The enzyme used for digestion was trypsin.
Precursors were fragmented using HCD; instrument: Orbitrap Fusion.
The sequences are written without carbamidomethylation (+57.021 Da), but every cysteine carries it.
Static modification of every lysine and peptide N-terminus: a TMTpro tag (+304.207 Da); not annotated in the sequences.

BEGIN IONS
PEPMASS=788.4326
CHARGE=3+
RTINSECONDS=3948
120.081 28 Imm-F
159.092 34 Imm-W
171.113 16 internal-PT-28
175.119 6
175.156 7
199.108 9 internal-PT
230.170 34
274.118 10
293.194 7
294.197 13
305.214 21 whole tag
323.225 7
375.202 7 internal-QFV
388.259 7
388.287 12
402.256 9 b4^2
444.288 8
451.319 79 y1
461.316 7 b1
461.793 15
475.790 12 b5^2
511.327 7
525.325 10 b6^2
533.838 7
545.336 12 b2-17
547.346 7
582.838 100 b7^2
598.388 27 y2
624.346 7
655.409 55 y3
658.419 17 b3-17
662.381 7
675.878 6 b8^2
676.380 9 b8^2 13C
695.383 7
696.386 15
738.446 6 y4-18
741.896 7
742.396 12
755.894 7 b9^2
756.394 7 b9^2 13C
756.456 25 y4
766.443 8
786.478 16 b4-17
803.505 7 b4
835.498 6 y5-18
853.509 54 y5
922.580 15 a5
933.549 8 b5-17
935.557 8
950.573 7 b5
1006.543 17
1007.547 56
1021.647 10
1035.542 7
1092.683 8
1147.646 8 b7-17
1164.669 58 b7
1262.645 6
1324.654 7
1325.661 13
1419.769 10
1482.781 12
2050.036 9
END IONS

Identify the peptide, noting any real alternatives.
- RTIQFVDWCPTGFK, almost certain